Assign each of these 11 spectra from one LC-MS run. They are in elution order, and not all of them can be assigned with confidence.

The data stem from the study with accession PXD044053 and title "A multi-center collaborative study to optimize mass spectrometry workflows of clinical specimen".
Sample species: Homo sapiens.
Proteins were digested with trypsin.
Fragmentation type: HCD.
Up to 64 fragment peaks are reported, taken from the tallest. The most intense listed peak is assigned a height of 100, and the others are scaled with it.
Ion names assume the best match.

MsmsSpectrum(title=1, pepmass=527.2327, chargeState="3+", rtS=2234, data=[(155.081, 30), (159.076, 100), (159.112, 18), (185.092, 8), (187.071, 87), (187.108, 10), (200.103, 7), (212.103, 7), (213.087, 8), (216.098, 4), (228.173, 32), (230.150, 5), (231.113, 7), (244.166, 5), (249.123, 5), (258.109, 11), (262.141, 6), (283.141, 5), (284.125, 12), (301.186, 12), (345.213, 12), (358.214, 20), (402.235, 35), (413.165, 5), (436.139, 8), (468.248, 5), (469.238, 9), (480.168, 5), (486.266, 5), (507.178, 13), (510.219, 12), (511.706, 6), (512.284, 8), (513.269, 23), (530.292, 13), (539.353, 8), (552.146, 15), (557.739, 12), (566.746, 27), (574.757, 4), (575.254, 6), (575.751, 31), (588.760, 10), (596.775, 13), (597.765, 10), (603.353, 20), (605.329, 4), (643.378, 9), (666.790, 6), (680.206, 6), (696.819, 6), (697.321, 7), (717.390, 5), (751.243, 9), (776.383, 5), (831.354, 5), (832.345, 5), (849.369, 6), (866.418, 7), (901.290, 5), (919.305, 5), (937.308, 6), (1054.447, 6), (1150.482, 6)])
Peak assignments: 345.213 is y(3) +PTK, 402.235 is y(4) +G, 530.292 is y(5) +Q, 643.378 is y(6) +I, 597.765 is y(11)^2, 187.071 is b(2) +GE, 258.109 is b(3) +A, 937.308 is b(10), 230.150 is y(2)-H2O, 512.284 is y(5)-H2O, 513.269 is y(5)-NH3, 588.760 is y(11)-H2O^2, 919.305 is b(10)-H2O, 159.076 is a(2), 155.081 is internal PG, 200.103 is internal AGA, 283.141 is internal QGP
Peptide matches:
#1 GEAGAPGEEDIQGPTK, carrying an aluminium ion in place of three protons (+23.958 Da) at an undetermined site | 40%

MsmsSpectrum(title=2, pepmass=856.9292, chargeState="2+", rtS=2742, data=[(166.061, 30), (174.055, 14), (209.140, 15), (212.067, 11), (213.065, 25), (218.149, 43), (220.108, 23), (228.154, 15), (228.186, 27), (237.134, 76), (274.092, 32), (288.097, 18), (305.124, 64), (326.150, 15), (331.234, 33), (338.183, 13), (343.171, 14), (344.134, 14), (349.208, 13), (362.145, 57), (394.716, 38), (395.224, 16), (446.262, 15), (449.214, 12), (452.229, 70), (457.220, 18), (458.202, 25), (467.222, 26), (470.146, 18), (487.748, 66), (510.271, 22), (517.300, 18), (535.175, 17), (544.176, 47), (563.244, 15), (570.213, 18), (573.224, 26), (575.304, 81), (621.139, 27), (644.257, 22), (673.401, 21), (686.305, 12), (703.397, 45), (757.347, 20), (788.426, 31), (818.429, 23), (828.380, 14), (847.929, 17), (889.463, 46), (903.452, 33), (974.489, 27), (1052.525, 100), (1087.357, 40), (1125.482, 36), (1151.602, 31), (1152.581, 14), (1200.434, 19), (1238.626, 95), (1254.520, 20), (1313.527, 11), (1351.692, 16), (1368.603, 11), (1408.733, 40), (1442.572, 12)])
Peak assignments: 349.208 is y(3) +TTK, 575.304 is y(5) +PE, 703.397 is y(6) +K, 818.429 is y(7) +D, 889.463 is y(8) +A, 1052.525 is y(9) +Y, 1151.602 is y(10) +V, 1238.626 is y(11) +S, 1408.733 is y(13) +GL, 305.124 is b(2) +NW(kyn), 362.145 is b(3) +G, 288.097 is b(2)-NH3, 344.134 is b(3)-H2O, 457.220 is b(4)-H2O, 458.202 is b(4)-NH3, 847.929 is p-H2O^2
Peptide matches:
#1 NW(kyn)GLSVYADKPETTK | 90%
Chemical formula: C76H117N19O26
Bonds covered: 10 of 14
Protein match: Alpha-1-acid glycoprotein 1 (ORM1, P02763)

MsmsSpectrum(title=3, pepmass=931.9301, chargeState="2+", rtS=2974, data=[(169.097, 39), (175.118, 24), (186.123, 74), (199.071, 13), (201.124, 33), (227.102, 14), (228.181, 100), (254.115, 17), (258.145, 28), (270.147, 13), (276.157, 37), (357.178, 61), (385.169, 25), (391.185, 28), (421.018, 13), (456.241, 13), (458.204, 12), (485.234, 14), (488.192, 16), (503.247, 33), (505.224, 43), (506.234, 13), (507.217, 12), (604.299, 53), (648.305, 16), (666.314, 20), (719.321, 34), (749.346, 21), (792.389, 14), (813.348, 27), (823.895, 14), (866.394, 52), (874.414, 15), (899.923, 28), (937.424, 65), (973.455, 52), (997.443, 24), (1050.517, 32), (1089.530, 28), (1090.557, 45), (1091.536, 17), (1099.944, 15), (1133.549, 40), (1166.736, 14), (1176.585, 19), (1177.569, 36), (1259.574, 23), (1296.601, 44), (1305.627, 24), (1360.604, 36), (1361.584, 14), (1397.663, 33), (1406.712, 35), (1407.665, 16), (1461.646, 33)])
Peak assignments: nothing assigned
Peptide matches: no confident match

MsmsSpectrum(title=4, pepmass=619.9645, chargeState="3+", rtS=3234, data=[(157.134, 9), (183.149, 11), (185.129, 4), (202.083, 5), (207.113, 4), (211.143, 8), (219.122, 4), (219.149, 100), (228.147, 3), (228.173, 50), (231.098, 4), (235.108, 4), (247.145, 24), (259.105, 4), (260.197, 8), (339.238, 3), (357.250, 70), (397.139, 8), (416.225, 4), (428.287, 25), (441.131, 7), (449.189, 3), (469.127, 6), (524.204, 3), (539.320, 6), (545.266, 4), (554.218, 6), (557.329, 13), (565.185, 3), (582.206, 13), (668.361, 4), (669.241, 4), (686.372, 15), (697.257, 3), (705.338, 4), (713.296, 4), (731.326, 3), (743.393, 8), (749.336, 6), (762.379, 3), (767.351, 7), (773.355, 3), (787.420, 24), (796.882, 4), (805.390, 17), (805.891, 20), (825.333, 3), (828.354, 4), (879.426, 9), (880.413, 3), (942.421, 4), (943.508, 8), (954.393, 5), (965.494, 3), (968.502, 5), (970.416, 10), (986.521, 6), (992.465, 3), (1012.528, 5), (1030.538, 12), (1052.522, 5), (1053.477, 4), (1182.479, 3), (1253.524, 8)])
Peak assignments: 260.197 is y(2) +LK, 357.250 is y(3) +P, 428.287 is y(4) +A, 557.329 is y(5) +E, 686.372 is y(6) +E, 787.420 is y(7) +T, 943.508 is y(9) +GV, 1030.538 is y(10) +S, 247.145 is b(2) +VF, 828.354 is b(8), 339.238 is y(3)-H2O, 539.320 is y(5)-H2O, 668.361 is y(6)-H2O, 1012.528 is y(10)-H2O, 697.257 is b(7)-H2O, 954.393 is b(10)-H2O, 219.149 is a(2), 183.149 is internal PL-CO, 202.083 is internal SN, 207.113 is internal FS-CO, 211.143 is internal PL, 231.098 is internal TE, 235.108 is internal FS, 259.105 is internal SNG
Peptide matches:
#1 VFSNGADLSGVTEEAPLK, carrying an aluminium ion in place of three protons (+23.958 Da) at an undetermined site | 90%
Protein match: Alpha-1-antitrypsin (SERPINA1, P01009)

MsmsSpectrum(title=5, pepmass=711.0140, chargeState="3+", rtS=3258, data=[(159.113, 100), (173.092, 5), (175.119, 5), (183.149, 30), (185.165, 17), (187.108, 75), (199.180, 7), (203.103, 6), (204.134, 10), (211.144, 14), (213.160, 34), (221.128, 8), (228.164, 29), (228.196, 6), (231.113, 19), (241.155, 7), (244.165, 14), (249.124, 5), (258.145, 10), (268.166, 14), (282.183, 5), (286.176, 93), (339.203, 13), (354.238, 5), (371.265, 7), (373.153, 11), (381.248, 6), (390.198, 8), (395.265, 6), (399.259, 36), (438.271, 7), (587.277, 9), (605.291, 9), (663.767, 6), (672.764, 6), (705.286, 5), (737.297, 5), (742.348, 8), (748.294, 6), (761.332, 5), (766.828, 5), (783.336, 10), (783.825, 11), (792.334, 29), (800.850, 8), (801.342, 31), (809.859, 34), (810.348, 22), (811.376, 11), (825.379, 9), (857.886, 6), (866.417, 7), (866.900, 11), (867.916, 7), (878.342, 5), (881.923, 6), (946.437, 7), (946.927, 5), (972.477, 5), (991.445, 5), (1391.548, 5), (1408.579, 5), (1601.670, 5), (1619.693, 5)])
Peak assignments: 390.198 is y(3) +NEK, 605.291 is y(5) +SQ, 742.348 is y(6) +H, 705.286 is y(13)^2, 1619.693 is y(15) +PL, 810.348 is y(15)^2, 866.900 is y(16)^2 +I, 187.108 is b(2) +SV, 286.176 is b(3) +V, 399.259 is b(4) +L, 258.145 is y(2)-H2O, 587.277 is y(5)-H2O, 1391.548 is y(13)-H2O, 1601.670 is y(15)-H2O, 801.342 is y(15)-H2O^2, 857.886 is y(16)-H2O^2, 268.166 is b(3)-H2O, 381.248 is b(4)-H2O, 159.113 is a(2), 371.265 is a(4), 183.149 is internal IP-CO, 185.165 is internal VL-CO, 211.144 is internal IP, 213.160 is internal VL, 339.203 is internal PLGA, 438.271 is internal PLGAV
Peptide matches:
#1 SVVLIPLGAVDDGEHSQNEK with an aluminium ion in place of three protons (+23.958 Da); the site is not settled | 40%

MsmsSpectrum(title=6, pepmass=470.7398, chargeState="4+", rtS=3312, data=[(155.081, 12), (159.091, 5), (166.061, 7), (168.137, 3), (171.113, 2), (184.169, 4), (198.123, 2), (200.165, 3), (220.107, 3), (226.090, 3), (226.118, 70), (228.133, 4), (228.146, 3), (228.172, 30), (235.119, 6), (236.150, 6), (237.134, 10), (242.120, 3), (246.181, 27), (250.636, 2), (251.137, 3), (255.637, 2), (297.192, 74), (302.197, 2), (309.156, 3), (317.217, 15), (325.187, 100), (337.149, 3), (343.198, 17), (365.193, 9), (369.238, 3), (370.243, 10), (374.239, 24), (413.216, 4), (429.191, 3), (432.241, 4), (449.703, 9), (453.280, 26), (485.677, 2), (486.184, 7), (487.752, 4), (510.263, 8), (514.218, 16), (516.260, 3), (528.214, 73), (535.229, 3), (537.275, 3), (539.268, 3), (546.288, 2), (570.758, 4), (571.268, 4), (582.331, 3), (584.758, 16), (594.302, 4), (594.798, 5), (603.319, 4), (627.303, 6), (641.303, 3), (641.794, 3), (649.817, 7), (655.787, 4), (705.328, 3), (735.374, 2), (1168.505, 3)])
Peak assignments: 246.181 is y(2) +VK, 317.217 is y(3) +A, 374.239 is y(4) +G, 236.150 is y(5)^2 +P, 546.288 is y(10)^2, 603.319 is y(11)^2 +N, 594.302 is y(15)^3, 237.134 is b(2) +VH, 365.193 is b(3) +Q, 528.214 is b(8)^2, 1168.505 is b(9) +L, 584.758 is b(9)^2, 641.303 is b(10)^2 +I, 705.328 is b(11)^2 +Q, 228.172 is y(2)-H2O, 582.331 is y(6)-NH3, 487.752 is y(9)-H2O^2, 594.798 is y(11)-NH3^2, 226.118 is internal PGA, 228.133 is internal GAV, 325.187 is internal PGAV, 429.191 is internal HQY
Peptide matches:
#1 VHQYFNVELIQPGAVK and a calcium ion in place of two protons (+37.947 Da), position not fixed by the fragments | 90%
Protein match: Complement C3 (C3, P01024)

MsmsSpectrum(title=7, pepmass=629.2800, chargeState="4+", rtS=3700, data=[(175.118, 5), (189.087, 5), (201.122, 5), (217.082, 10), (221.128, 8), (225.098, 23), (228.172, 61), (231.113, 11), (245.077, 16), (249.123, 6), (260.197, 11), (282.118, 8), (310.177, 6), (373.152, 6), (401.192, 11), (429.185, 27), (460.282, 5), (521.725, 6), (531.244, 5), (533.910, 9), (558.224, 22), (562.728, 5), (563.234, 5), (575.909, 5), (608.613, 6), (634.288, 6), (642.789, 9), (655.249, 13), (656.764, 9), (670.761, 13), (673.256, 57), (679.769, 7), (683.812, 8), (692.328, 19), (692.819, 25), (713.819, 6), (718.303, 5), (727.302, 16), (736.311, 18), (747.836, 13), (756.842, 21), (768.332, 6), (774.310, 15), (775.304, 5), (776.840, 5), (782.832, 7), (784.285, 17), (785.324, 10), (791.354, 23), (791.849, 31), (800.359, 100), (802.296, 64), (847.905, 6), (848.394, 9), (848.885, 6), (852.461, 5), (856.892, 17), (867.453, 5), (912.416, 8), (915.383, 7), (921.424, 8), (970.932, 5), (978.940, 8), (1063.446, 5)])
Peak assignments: 260.197 is y(2) +LK, 460.282 is y(4) +AE, 642.789 is y(11)^2, 692.328 is y(12)^2 +V, 756.842 is y(13)^2 +E, 800.359 is y(14)^2 +S, 856.892 is y(15)^2 +L, 921.424 is y(16)^2 +E, 978.940 is y(17)^2 +D, 225.098 is b(2) +HS, 282.118 is b(3) +G, 429.185 is b(4) +F, 558.224 is b(5) +E, 673.256 is b(6) +D, 802.296 is b(7) +E, 915.383 is b(8) +L, 1063.446 is b(19)^2, 683.812 is y(12)-NH3^2, 747.836 is y(13)-H2O^2, 791.354 is y(14)-H2O^2, 791.849 is y(14)-NH3^2, 847.905 is y(15)-H2O^2, 848.394 is y(15)-NH3^2, 912.416 is y(16)-H2O^2, 655.249 is b(6)-H2O, 784.285 is b(7)-H2O, 401.192 is a(4), 189.087 is internal SE-CO, 201.122 is internal LS, 217.082 is internal SE, 245.077 is internal ED
Peptide matches:
#1 HSGFEDELSEVLENQSSQAELK with a calcium ion in place of two protons (+37.947 Da) (unlocalised) | 90%
Protein match: Chromogranin-A (CHGA, P10645)

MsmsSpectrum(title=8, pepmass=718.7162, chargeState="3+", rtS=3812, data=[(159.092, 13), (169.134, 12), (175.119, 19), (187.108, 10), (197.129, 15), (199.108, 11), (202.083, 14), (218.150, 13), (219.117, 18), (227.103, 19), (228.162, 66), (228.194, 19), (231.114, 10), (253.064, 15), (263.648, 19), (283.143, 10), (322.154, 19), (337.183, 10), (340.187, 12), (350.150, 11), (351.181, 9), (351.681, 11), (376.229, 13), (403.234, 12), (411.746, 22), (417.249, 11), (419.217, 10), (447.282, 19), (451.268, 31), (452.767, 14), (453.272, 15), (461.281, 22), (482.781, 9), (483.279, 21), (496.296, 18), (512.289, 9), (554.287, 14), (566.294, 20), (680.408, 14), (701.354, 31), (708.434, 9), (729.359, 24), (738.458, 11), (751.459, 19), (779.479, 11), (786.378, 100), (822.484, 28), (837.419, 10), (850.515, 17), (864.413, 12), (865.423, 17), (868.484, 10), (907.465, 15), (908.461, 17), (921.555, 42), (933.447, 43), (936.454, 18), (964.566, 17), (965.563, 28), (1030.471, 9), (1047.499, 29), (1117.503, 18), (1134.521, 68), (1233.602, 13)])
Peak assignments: 175.119 is y(1) +R, 451.268 is y(3) +LY, 566.294 is y(4) +D, 729.359 is y(5) +Y, 786.378 is y(6) +G, 933.447 is y(7) +F, 1047.499 is y(8) +N, 1134.521 is y(9) +S, 1233.602 is y(10) +V, 197.129 is b(2) +VP, 708.434 is b(6), 779.479 is b(7) +A, 850.515 is b(8) +A, 921.555 is b(9) +A, 461.281 is b(9)^2, 1030.471 is y(8)-NH3, 1117.503 is y(9)-NH3, 417.249 is b(8)-NH3^2, 452.767 is b(9)-NH3^2, 169.134 is a(2), 187.108 is internal VS, 202.083 is internal SN, 680.408 is internal PVNK(cam)LA, 453.272 is b(9)-NH3^2 M+1
Peptide matches:
#1 VPVNK(cam)LAAAVSNFGYDLYR | 70%

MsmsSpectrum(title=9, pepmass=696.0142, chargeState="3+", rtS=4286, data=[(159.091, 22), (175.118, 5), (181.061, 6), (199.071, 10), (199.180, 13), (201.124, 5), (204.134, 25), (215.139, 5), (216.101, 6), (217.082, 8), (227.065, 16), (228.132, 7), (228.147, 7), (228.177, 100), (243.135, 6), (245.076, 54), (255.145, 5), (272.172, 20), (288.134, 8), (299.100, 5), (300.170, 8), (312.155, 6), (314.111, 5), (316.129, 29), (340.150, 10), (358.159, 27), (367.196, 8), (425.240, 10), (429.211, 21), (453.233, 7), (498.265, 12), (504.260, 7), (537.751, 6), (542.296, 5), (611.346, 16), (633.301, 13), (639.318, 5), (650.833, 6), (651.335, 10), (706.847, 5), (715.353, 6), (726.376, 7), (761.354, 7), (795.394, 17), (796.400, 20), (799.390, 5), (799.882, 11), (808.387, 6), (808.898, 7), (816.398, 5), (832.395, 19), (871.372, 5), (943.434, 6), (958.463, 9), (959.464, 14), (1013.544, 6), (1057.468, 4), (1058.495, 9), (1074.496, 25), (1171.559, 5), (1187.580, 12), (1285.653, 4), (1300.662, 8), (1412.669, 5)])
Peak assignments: 204.134 is y(2) +GK, 504.260 is y(4) +H(ox)F, 633.301 is y(5) +E, 761.354 is y(6) +Q, 832.395 is y(7) +A, 1074.496 is y(9) +NQ, 537.751 is y(9)^2, 1187.580 is y(10) +L, 1300.662 is y(11) +L, 650.833 is y(11)^2, 715.353 is y(12)^2 +E, 808.387 is y(13)^2 +W, 245.076 is b(2) +ED, 358.159 is b(3) +L, 943.434 is y(8)-NH3, 1057.468 is y(9)-NH3, 1412.669 is y(12)-NH3, 706.847 is y(12)-NH3^2, 799.390 is y(13)-H2O^2, 799.882 is y(13)-NH3^2, 227.065 is b(2)-H2O, 340.150 is b(3)-H2O, 453.233 is b(4)-H2O, 639.318 is b(5)-H2O, 217.082 is a(2), 215.139 is internal EL-CO, 228.132 is internal LN, 243.135 is internal EL, 288.134 is internal WE-CO, 300.170 is internal IW, 316.129 is internal WE, 429.211 is internal IWE, 542.296 is internal LIWE, 159.091 is imm W
Peptide matches:
#1 EDLIWELLNQAQEH(ox)FGK | 50%

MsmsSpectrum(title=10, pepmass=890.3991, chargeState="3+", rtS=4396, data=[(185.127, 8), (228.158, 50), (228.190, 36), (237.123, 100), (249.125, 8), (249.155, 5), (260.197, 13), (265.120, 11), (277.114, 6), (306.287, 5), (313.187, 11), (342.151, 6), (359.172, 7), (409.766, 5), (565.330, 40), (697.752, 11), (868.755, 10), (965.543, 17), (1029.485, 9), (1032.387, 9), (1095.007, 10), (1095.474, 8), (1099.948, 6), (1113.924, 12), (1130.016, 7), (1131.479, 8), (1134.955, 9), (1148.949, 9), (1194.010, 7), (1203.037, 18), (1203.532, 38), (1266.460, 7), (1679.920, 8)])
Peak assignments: 260.197 is y(2) +LK, 965.543 is y(8), 1095.007 is y(17)^2, 1203.037 is y(19)^2 +SE, 265.120 is b(2) +TY, 1266.460 is b(10), 237.123 is a(2), 359.172 is internal FPN, 1203.532 is y(19)^2 M+1
Peptide matches:
#1 TYSEDNFEELQYFPNFYALLK with a potassium ion in place of a proton (+37.956 Da); the site is not settled | 40%

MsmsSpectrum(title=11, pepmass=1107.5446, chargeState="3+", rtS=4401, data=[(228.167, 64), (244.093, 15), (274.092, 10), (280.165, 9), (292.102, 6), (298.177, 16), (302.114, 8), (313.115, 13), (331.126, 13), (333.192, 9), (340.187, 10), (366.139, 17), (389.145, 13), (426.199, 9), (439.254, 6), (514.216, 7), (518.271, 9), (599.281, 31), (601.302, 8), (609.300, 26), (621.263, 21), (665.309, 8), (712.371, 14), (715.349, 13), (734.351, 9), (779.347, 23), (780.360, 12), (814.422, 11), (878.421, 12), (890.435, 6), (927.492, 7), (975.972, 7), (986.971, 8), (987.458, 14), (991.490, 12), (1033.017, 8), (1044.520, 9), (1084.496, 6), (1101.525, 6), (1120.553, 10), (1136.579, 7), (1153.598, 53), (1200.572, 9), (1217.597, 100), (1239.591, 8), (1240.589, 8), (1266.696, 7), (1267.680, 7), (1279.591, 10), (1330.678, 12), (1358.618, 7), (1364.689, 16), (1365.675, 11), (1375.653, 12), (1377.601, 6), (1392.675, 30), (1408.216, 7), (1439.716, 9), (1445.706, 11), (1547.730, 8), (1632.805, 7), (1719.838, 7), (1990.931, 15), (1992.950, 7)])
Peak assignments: nothing assigned
Peptide matches: not identified